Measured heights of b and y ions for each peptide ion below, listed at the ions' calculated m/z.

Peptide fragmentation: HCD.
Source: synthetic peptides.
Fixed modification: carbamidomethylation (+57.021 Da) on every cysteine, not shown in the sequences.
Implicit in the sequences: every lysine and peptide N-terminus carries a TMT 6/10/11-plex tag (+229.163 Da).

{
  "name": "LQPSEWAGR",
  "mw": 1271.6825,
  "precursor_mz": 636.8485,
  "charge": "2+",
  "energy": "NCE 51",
  "ions": [[175.119, 67, "y1"], [232.140, 17, "y2"], [303.178, 18, "y3"], [343.254, 100, "b1"], [471.313, 98, "b2"], [489.257, 28, "y4"], [568.366, 4, "b3"], [618.299, 3, "y5"], [655.398, 13, "b4"], [705.331, 4, "y6"], [784.440, 12, "b5"], [802.384, 10, "y7"]]
}

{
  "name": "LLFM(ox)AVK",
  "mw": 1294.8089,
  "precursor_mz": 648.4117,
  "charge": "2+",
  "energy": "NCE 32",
  "ions": [[343.254, 100, "b1"], [376.276, 88, "y1"], [456.338, 91, "b2"], [475.344, 28, "y2"], [546.381, 38, "y3"], [603.407, 65, "b3"], [693.417, 23, "y4"], [750.442, 21, "b4"], [821.479, 16, "b5"], [840.485, 32, "y5"], [920.548, 19, "b6"], [953.569, 37, "y6"]]
}

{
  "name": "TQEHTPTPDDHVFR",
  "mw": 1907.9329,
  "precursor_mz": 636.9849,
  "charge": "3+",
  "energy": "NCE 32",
  "ions": [[175.119, 20, "y1"], [322.187, 5, "y2"], [337.174, 5, "y5 2+"], [363.193, 90, "b4 2+"], [413.716, 90, "b5 2+"], [443.214, 49, "y7 2+"], [459.276, 7, "b2"], [493.738, 7, "y8 2+"], [512.767, 10, "b7 2+"], [542.265, 17, "y9 2+"], [558.315, 49, "y4"], [588.319, 63, "b3"], [592.788, 12, "y10 2+"], [673.342, 27, "y5"], [676.320, 7, "b10 2+"], [725.378, 32, "b4"], [788.369, 7, "y6"], [826.426, 29, "b5"], [885.421, 80, "y7"], [986.469, 17, "y8"], [1083.522, 100, "y9"], [1184.569, 7, "y10"]]
}

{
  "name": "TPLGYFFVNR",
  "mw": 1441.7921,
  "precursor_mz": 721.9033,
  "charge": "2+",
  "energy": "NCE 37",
  "ions": [[175.119, 32, "y1"], [289.162, 6, "y2"], [331.218, 80, "b1"], [388.230, 4, "y3"], [535.299, 6, "y4"], [541.355, 7, "b3"], [556.798, 1, "y9 2+"], [598.376, 16, "b4"], [682.367, 8, "y5"], [761.440, 30, "b5"], [845.430, 4, "y6"], [902.452, 21, "y7"], [908.508, 26, "b6"], [1015.536, 9, "y8"], [1055.576, 18, "b7"], [1112.589, 100, "y9"], [1154.645, 3, "b8"], [1268.688, 7, "b9"]]
}

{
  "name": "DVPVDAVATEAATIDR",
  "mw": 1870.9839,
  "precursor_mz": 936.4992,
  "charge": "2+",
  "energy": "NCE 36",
  "ions": [[175.119, 37, "y1"], [290.146, 1, "y2"], [345.197, 100, "b1"], [444.266, 71, "b2"], [504.278, 3, "y4"], [541.318, 9, "b3"], [575.315, 2, "y5"], [640.387, 8, "b4"], [646.352, 17, "y6"], [714.870, 2, "y14 2+"], [755.414, 42, "b5"], [775.394, 3, "y7"], [826.451, 17, "b6"], [876.442, 8, "y8"], [925.519, 11, "b7"], [947.479, 17, "y9"], [996.556, 9, "b8"], [1046.548, 11, "y10"], [1097.604, 3, "b9"], [1117.585, 54, "y11"], [1226.647, 5, "b10"], [1232.612, 14, "y12"], [1297.684, 2, "b11"], [1331.680, 7, "y13"], [1368.721, 2, "b12"], [1428.733, 92, "y14"], [1527.801, 21, "y15"], [1697.880, 6, "b15"]]
}

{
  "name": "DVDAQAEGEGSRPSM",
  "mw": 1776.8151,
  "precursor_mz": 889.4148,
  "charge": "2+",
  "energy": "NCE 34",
  "ions": [[237.090, 9, "y2"], [334.143, 36, "y3"], [345.197, 71, "b1"], [444.266, 20, "b2"], [490.244, 4, "y4"], [559.292, 100, "b3"], [577.276, 3, "y5"], [630.330, 21, "b4"], [634.298, 34, "y6"], [722.847, 24, "b12 2+"], [758.388, 31, "b5"], [763.340, 3, "y7"], [814.889, 5, "b14 2+"], [820.362, 29, "y8"], [829.425, 17, "b6"], [949.404, 8, "y9"], [958.468, 18, "b7"], [1015.489, 7, "b8"], [1020.441, 12, "y10"], [1144.532, 9, "b9"], [1148.500, 7, "y11"], [1201.553, 5, "b10"], [1219.537, 46, "y12"], [1288.585, 4, "b11"], [1334.564, 11, "y13"], [1433.633, 14, "y14"]]
}

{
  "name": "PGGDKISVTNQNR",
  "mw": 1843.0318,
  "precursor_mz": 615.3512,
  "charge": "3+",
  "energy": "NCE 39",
  "ions": [[175.119, 94, "y1"], [289.162, 8, "y2"], [417.220, 8, "y3"], [441.266, 6, "b3"], [457.279, 42, "b5 2+"], [513.821, 31, "b6 2+"], [531.263, 6, "y4"], [556.293, 65, "b4"], [557.337, 38, "b7 2+"], [606.871, 29, "b8 2+"], [632.311, 23, "y5"], [644.880, 100, "y9 2+"], [657.395, 31, "b9 2+"], [714.417, 29, "b10 2+"], [730.905, 8, "y11 2+"], [731.379, 23, "y6"], [759.415, 17, "y12 2+"], [778.446, 12, "b11 2+"], [818.411, 27, "y7"], [835.467, 38, "b12 2+"], [931.496, 12, "y8"]]
}

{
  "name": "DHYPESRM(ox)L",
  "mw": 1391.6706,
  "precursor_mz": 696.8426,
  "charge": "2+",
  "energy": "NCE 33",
  "ions": [[279.137, 4, "y2"], [345.197, 100, "b1"], [436.211, 3, "b5 2+"], [482.256, 50, "b2"], [522.270, 40, "y4"], [557.778, 58, "b7 2+"], [631.295, 14, "b8 2+"], [645.319, 78, "b3"], [748.366, 40, "y6"], [871.415, 63, "b5"], [911.429, 14, "y7"], [958.447, 4, "b6"], [1048.488, 30, "y8"]]
}

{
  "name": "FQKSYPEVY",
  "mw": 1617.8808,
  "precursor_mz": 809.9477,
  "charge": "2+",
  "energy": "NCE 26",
  "ions": [[182.081, 1, "y1"], [281.150, 3, "y2"], [377.239, 5, "b1"], [475.297, 7, "b4 2+"], [505.297, 3, "b2"], [507.245, 16, "y4"], [556.829, 53, "b5 2+"], [605.355, 3, "b6 2+"], [669.877, 96, "b7 2+"], [719.411, 100, "b8 2+"], [862.555, 3, "b3"], [949.587, 5, "b4"], [1112.651, 16, "b5"], [1242.657, 3, "y8"], [1338.746, 1, "b7"]]
}

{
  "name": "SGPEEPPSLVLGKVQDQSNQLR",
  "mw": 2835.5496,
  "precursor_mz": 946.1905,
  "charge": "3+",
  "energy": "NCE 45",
  "ions": [[175.119, 41, "y1"], [288.203, 7, "y2"], [317.202, 33, "b1"], [374.224, 40, "b2"], [416.262, 6, "y3"], [471.276, 4, "b3"], [530.305, 5, "y4"], [600.319, 71, "b4"], [617.337, 9, "y5"], [729.362, 100, "b5"], [745.395, 67, "y6"], [751.418, 4, "y11 2+"], [807.960, 3, "y12 2+"], [826.414, 13, "b6"], [857.494, 3, "y13 2+"], [860.422, 9, "y7"], [988.481, 12, "y8"], [1010.499, 9, "b8"], [1087.549, 11, "y9"], [1123.583, 5, "b9"], [1444.807, 3, "y10"], [1501.828, 9, "y11"], [1614.912, 6, "y12"]]
}

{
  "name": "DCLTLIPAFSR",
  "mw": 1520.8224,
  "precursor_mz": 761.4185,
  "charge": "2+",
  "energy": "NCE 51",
  "ions": [[175.119, 55, "y1"], [262.151, 11, "y2"], [345.197, 73, "b1"], [409.219, 6, "y3"], [480.257, 4, "y4"], [505.228, 100, "b2"], [577.309, 23, "y5"], [618.312, 53, "b3"], [690.393, 5, "y6"], [719.360, 61, "b4"], [803.477, 3, "y7"], [832.444, 16, "b5"], [904.525, 2, "y8"], [945.528, 2, "b6"], [1177.640, 2, "y10"]]
}

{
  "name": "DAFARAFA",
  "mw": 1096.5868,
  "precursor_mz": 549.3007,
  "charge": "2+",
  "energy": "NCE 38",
  "ions": [[237.123, 37, "y2"], [345.197, 53, "b1"], [395.724, 89, "b5 2+"], [416.234, 33, "b2"], [431.243, 19, "b6 2+"], [464.262, 9, "y4"], [504.777, 24, "b7 2+"], [535.299, 13, "y5"], [563.303, 77, "b3"], [634.340, 38, "b4"], [682.367, 30, "y6"], [753.404, 100, "y7"]]
}

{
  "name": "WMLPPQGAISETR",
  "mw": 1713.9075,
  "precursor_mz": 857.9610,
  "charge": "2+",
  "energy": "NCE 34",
  "ions": [[175.119, 8, "y1"], [276.167, 24, "y2"], [416.250, 35, "b1"], [492.241, 4, "y4"], [528.278, 6, "y10 2+"], [547.290, 71, "b2"], [660.374, 77, "b3"], [676.362, 3, "y6"], [733.384, 5, "y7"], [757.427, 3, "b4"], [958.495, 13, "y9"], [1055.548, 100, "y10"], [1110.597, 3, "b8"], [1168.632, 18, "y11"], [1223.681, 3, "b9"], [1299.673, 26, "y12"]]
}